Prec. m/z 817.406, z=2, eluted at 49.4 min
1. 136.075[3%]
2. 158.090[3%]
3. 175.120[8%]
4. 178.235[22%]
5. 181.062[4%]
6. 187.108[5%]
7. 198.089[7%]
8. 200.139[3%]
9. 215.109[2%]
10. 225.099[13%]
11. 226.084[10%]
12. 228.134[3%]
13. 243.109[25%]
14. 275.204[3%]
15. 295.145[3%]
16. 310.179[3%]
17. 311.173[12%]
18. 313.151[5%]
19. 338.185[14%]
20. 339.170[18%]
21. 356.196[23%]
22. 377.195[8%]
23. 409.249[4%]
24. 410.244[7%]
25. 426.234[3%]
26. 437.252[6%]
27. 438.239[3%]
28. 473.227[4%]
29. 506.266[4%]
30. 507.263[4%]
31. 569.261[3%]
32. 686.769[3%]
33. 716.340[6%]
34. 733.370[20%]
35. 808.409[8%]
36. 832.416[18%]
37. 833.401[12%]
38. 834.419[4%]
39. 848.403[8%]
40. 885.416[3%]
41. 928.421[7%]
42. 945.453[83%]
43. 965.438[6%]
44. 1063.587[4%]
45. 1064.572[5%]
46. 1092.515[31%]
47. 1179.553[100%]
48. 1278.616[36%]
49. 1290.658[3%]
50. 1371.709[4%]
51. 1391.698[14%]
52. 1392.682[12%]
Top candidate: QNLVSFPDNLEAMR [firm, 99%]
Modifications: none; Calculated monoisotopic mass: 1632.7930 Da; Intensity explained: 74%; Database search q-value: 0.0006; Source protein: Ferredoxin-thioredoxin reductase, catalytic chain (ftrB, M9PQR5); Position in protein: 4-17; Measured neutral mass: 1632.797 Da
Annotation: [(1179.553, "y10"), (945.453, "y8"), (1278.616, "y11"), (1092.515, "y9"), (243.109, "b2"), (356.196, "b3"), (733.370, "y6"), (339.170, "b3-NH3"), (1391.698, "y12"), (338.185, "b3-H2O"), (225.099, "b2-H2O"), (226.084, "b2-NH3"), (808.409, "p-H2O^2+"), (175.120, "y1"), (377.195, "y3"), (848.403, "y7"), (928.421, "y8-NH3"), (437.252, "b4-H2O"), (716.340, "y6-NH3"), (187.108, "int(VS)"), (473.227, "y8^2+"), (438.239, "b4-NH3"), (200.139, "int(NL-CO)"), (228.134, "int(NL)"), (569.261, "int(PDNLE)"), (158.090, "y1-NH3")]

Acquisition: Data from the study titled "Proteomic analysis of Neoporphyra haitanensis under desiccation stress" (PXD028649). Species: Pyropia haitanensis. Conditions of this sample: material: thalli; treatment: hydrated (control). Proteins were subjected to digestion with trypsin. Which instrument and fragmentation? Orbitrap Fusion Lumos and HCD.